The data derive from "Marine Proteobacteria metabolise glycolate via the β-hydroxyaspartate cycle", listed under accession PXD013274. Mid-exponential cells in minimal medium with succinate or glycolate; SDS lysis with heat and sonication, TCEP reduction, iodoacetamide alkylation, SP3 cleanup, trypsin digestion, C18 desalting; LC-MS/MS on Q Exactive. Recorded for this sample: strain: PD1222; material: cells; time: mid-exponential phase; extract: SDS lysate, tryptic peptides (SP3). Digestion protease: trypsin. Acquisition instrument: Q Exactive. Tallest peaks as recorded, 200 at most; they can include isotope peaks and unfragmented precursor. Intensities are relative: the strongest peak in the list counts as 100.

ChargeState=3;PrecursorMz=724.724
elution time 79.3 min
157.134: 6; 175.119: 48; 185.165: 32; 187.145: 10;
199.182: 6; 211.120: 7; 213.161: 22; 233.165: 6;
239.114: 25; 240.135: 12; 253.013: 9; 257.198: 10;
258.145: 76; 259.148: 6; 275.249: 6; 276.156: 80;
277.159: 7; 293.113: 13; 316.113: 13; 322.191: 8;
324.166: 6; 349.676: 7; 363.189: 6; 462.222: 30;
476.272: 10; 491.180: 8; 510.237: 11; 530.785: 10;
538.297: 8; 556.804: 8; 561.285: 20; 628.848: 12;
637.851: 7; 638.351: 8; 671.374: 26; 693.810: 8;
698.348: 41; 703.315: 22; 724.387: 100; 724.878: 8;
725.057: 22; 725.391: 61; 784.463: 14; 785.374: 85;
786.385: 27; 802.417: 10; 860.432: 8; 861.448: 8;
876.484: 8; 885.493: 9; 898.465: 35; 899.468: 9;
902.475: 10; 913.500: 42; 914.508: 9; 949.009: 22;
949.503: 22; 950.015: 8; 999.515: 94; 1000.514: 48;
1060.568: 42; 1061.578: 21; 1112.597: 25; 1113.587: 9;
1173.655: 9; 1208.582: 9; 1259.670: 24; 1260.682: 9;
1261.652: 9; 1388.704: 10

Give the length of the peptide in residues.
Residue count: 19.

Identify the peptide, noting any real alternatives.
KKADEVLEFLTISHVADEK, almost certain, 99%

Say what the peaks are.
* 185.165 = int VL-CO
* 213.161 = int VL
* 257.198 = b2
* 258.145 = y2-H2O
* 259.148 = y2-H2O 13C
* 276.156 = y2
* 277.159 = y2 13C
* 316.113 = int ADE
* 324.166 = int SHV
* 349.676 = y6++
* 462.222 = y4
* 530.785 = b9++
* 556.804 = y10++
* 561.285 = y5
* 628.848 = b11-H2O++
* 637.851 = b11++
* 638.351 = b11++ 13C
* 671.374 = b6
* 698.348 = y6
* 784.463 = b7
* 785.374 = y7
* 786.385 = y7 13C
* 898.465 = y8
* 899.468 = y8 13C
* 913.500 = b8
* 914.508 = b8 13C
* 949.009 = b17++
* 949.503 = b17++ 13C
* 999.515 = y9
* 1000.514 = y9 13C
* 1060.568 = b9
* 1061.578 = b9 13C
* 1112.597 = y10
* 1173.655 = b10
* 1259.670 = y11
* 1260.682 = y11 13C
* 1388.704 = y12

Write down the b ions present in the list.
b2, b6, b7, b8, b9, b10, b11 and b17.

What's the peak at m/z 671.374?
For m/z 671.374, the assignment is b6: the first 6 residues (KKADEV), charge 1+.

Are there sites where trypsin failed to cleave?
2 altogether: after K1 and K2.

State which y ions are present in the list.
y2, y4, y5, y6, y7, y8, y9, y10, y11 and y12.